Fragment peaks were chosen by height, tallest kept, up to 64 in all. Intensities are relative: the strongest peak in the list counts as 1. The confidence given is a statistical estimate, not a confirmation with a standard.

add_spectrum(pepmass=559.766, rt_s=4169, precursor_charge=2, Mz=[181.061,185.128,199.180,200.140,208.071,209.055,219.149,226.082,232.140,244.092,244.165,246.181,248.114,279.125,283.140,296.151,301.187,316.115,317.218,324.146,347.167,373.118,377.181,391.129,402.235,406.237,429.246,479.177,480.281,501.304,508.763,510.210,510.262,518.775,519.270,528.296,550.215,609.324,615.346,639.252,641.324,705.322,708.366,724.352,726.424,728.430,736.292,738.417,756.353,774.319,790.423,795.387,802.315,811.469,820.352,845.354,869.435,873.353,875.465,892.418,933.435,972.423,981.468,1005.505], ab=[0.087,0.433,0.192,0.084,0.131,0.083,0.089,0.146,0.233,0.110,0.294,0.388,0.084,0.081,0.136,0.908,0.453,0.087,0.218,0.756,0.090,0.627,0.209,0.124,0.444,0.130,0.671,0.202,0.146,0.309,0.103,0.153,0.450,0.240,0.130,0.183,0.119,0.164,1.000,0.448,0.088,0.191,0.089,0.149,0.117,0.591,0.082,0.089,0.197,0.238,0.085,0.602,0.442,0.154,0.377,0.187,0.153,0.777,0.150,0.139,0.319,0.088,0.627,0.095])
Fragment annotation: 246.181 (y2) | 317.218 (y3) | 480.281 (y4) | 609.324 (y5) | 724.352 (y6) | 795.387 (y7) | 981.468 (y8) | 324.146 (b2) | 510.210 (b4) | 639.252 (b5) | 802.315 (b6) | 873.353 (b7) | 972.423 (b8) | 296.151 (a2) | 774.319 (a6) | 845.354 (a7) | 316.115 (int(ADE)) | 479.177 (int(ADEY))
Candidate peptides:
1. HWADEYAVK: 0.99
Mods: none; Formula: C52H71N13O15; Matched intensity: 39%; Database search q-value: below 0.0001; Organism: Chlorobaculum tepidum; Measured neutral mass: 1117.517 Da; Order not fixed by the main ion series: none
Likely interfering peptide: ENM[Oxidation]INVTGPK (2+, m/z 559.78): 244.092 (b2) | 244.165 (y2) | 301.187 (y3) | 391.129 (b3) | 402.235 (y4) | 501.304 (y5) | 615.346 (y6) | 728.430 (y7) | 875.465 (y8)

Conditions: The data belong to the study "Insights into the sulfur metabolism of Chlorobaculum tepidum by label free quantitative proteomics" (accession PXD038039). The sample material stems from Chlorobaculum tepidum TLS. Experimental condition: material: whole cell lysate; time: 20 hours post incubation. Protease for the digest: trypsin. Peptides were fragmented with HCD.